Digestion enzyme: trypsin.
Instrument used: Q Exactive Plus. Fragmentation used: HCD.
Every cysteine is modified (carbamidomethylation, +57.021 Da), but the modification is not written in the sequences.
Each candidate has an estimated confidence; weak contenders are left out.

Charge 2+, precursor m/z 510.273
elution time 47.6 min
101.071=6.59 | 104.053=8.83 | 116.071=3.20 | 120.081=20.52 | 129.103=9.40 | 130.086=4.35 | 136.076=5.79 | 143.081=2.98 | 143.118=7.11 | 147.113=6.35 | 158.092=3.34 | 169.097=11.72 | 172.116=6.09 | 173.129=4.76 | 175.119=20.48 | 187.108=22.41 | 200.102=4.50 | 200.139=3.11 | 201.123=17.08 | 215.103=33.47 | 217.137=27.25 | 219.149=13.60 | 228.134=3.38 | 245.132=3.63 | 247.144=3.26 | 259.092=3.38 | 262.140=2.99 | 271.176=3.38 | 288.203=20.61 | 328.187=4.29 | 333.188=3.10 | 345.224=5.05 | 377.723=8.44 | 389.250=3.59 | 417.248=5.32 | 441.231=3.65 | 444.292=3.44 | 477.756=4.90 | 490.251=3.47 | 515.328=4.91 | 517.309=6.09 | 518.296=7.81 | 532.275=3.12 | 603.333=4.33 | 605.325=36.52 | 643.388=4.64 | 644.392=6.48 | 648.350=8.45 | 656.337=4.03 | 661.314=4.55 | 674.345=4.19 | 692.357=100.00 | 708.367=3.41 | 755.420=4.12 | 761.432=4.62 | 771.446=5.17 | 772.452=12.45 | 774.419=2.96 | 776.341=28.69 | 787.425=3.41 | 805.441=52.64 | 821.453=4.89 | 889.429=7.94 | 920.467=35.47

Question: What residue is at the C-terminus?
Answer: Arginine, written R.

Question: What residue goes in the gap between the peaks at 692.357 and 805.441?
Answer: gap=113.084; residue=leucine or isoleucine (L/I); residue mass=113.084

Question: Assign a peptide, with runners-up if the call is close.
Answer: VDISSTELR
Reliability: very strong, 99%

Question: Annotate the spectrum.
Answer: 175.119 y1, 288.203 y2, 417.248 y3, 518.296 y4, 605.325 y5, 692.357 y6, 805.441 y7, 920.467 y8, 215.103 b2, 328.187 b3, 158.092 y1-17, 271.176 y2-17, 674.345 y6-18, 787.425 y7-18, 187.108 a2, 173.129 IS-28 internal, 201.123 IS internal

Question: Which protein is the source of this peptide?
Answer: Cytidyltransferase-like domain-containing protein (Mp_3g25380, A0AAF6B4N3), residues 372 to 380 (not unique: other genes encoding it, 1).

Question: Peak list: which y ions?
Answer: y1, y2, y3, y4, y5, y6, y7 and y8.

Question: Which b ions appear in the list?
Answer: b2 and b3.

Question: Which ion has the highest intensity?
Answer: Peak m/z 692.357 -> y6: the last 6 residues (SSTELR), charge 1+.